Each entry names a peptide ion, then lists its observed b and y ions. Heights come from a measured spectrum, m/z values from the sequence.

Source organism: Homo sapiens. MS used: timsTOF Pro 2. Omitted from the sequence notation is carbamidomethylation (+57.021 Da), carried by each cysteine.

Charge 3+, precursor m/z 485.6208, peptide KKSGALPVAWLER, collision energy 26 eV
304.162 / 69 y2
417.246 / 100 y3
426.769 / 76 b9^2+
527.806 / 72 y9^2+
576.350 / 62 b11^2+
603.325 / 31 y4
674.362 / 77 y5
852.530 / 14 b9
870.483 / 72 y7

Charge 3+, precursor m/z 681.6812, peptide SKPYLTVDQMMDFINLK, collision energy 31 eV
345.695 / 61 b6^2+
374.240 / 17 y3
375.213 / 18 y6^2+
395.229 / 100 b7^2+
452.742 / 14 b8^2+
476.250 / 14 b4
487.324 / 36 y4
589.334 / 54 b5
634.392 / 62 y5
690.382 / 38 b6
749.419 / 82 y6
789.451 / 35 b7
880.460 / 28 y7
904.477 / 32 b8
914.455 / 47 y15^2+
1011.500 / 15 y8
1032.536 / 31 b9
1163.577 / 32 b10
1254.586 / 14 y10
1409.644 / 33 b12

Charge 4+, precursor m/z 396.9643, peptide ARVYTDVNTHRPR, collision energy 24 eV
228.146 / 53 b2
327.214 / 30 b3
333.693 / 57 y5^2+
440.249 / 27 y7^2+
490.277 / 45 b4
497.762 / 100 y8^2+
548.286 / 21 y9^2+
565.332 / 23 y4
706.352 / 31 b6
757.403 / 7 y12^2+

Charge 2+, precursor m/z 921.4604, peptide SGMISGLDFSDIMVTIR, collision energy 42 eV
276.101 / 14 b3
389.185 / 33 b4
389.251 / 59 y3
476.217 / 45 b5
488.319 / 57 y4
533.239 / 54 b6
619.360 / 65 y5
646.323 / 60 b7
732.444 / 27 y6
847.471 / 14 y7
908.418 / 28 b9
934.503 / 49 y8
1081.571 / 43 y9
1196.598 / 63 y10
1309.682 / 100 y11
1366.703 / 40 y12
1453.736 / 76 y13

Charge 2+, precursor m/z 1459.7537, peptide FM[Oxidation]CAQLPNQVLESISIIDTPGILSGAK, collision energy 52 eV
275.171 / 81 y3
362.203 / 34 y4
475.287 / 92 y5
526.179 / 14 b4
588.372 / 29 y6
645.393 / 59 y7
654.237 / 12 b5
742.446 / 34 y8
767.321 / 34 b6
958.520 / 29 y10
1071.604 / 50 y11
1184.688 / 71 y12
1205.544 / 100 b10
1271.721 / 27 y13
1384.805 / 35 y14
1471.837 / 35 y15

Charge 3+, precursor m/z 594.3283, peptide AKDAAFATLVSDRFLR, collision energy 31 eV
296.190 / 59 y4^2+
315.166 / 49 b3
386.203 / 49 b4
503.296 / 100 y8^2+
553.819 / 55 y9^2+
589.338 / 91 y10^2+
591.373 / 41 y4
662.872 / 84 y11^2+
698.391 / 95 y12^2+
733.909 / 32 y13^2+
776.394 / 63 b8
791.423 / 68 y14^2+
793.432 / 17 y6
988.546 / 33 b10

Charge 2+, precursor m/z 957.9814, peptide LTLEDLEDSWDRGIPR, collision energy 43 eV
385.256 / 24 y3
442.277 / 98 y4
598.378 / 24 y5
685.377 / 22 b6
814.419 / 31 b7
929.446 / 100 b8
986.517 / 24 y8
1016.478 / 29 b9
1317.584 / 89 b11

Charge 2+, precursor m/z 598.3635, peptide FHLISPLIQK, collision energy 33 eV
275.171 / 40 y2
285.135 / 100 b2
388.255 / 51 y3
398.219 / 62 b3
511.303 / 68 b4
598.335 / 69 b5
598.392 / 85 y5
685.424 / 85 y6
695.388 / 14 b6
798.508 / 63 y7
808.472 / 14 b7
911.592 / 83 y8
921.556 / 45 b8
1049.614 / 13 b9

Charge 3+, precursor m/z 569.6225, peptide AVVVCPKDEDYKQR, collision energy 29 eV
270.181 / 39 b3
297.672 / 20 y4^2+
303.178 / 21 y2
419.706 / 34 y6^2+
431.272 / 29 y3
529.280 / 19 b5
541.267 / 70 y8^2+
589.794 / 100 y9^2+
594.336 / 46 y4
669.809 / 46 y10^2+
709.363 / 6 y5
719.343 / 45 y11^2+
768.877 / 39 y12^2+
838.405 / 14 y6
1081.527 / 7 y8
1178.580 / 24 y9

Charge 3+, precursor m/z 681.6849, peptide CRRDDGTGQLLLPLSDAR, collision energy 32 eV
237.124 / 38 b3^2+
246.156 / 26 y2
294.637 / 25 b4^2+
352.151 / 91 b5^2+
448.215 / 51 y4
459.696 / 56 b8^2+
523.725 / 68 b9^2+
580.267 / 53 b10^2+
636.809 / 11 b11^2+
658.352 / 11 y6
693.351 / 51 b12^2+
884.520 / 44 y8
899.449 / 100 b16^2+
1340.753 / 23 y13